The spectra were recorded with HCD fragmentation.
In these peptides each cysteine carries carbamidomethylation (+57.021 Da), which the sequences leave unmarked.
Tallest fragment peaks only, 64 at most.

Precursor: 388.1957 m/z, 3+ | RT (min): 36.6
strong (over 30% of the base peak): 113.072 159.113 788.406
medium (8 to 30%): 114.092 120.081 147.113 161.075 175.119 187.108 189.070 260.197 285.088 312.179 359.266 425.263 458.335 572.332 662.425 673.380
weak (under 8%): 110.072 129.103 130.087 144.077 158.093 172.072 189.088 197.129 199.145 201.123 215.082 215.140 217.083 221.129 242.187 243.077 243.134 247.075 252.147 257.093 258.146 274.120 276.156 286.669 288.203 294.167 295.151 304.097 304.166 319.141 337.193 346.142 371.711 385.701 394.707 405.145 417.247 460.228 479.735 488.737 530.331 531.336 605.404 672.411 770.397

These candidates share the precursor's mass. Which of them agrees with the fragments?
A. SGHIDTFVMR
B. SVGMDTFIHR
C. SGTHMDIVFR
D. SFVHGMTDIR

Select B (SVGMDTFIHR). Matched b and y ion counts: 1 for A, 12 for B, 1 for C and 2 for D.

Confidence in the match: confident
Assigned peaks: y1+ at 175.119, y2+ at 312.179, y3+ at 425.263, y4+ at 572.332, y4++ at 286.669, y5+ at 673.380, y5++ at 337.193, y6+ at 788.406, y6++ at 394.707, y7++ at 460.228, y8++ at 488.737, b2+ at 187.108, y1-NH3+ at 158.093, y2-H2O+ at 294.167, y2-NH3+ at 295.151, y6-H2O+ at 770.397, y6-H2O++ at 385.701, y8-H2O++ at 479.735, a2+ at 159.113, internal GM-CO at 161.075, internal GM at 189.070, internal DT-CO at 189.088, internal DT at 217.083, internal MD at 247.075, internal GMD at 304.097, internal GMDT at 405.145, Imm-H at 110.072, Imm-F at 120.081